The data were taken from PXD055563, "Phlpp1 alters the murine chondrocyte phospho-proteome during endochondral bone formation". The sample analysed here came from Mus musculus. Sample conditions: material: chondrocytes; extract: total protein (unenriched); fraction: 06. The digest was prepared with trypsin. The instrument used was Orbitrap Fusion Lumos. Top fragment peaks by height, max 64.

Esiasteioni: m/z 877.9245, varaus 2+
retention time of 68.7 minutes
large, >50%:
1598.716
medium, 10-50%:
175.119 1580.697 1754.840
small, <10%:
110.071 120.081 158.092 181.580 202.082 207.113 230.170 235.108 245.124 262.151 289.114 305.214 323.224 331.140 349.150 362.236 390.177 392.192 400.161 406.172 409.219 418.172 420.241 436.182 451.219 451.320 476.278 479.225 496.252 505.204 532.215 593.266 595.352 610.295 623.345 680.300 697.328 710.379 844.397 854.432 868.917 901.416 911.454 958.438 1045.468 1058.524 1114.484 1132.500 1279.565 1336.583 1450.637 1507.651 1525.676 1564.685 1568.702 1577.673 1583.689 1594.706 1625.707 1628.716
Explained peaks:
y1 +R	175.119
y2 +S	262.151
y3 +F	409.219
y4 +S	496.252
y6 +GG	610.295
y7 +S	697.328
y8 +F	844.397
y9 +G	901.416
y10 +G	958.438
y11 +S	1045.468
y12 +S	1132.500
y13 +F	1279.565
y14 +G	1336.583
b1 +[TMTpro]-G	362.236
b3 +GG	476.278
b4 +F	623.345
b5 +S	710.379
b7 +SG	854.432
b8 +G	911.454
b9 +F	1058.524
y1-NH3	158.092
y2-NH3	245.124
y3-NH3	392.192
y4-NH3	479.225
y6-NH3	593.266
y7-NH3	680.300
y12-H2O	1114.484
a4	595.352
prec-H2O^2	868.917
prec	1754.840
int. SGG	202.082
int. SSGG	289.114
int. GGFS	349.150
F immonium	120.081
intact tag	305.214
Proposed peptide: [TMTpro]-GGGFSSGGFSGGSFSR
Match probability: 99%
Modified residues: a TMTpro tag on the N-terminus | Precursor mass error: -0.0 ppm | Cleavages seen: 14 of 15 | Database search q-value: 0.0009 | Protein's organism: Homo sapiens | Measured neutral mass: 1753.834 Da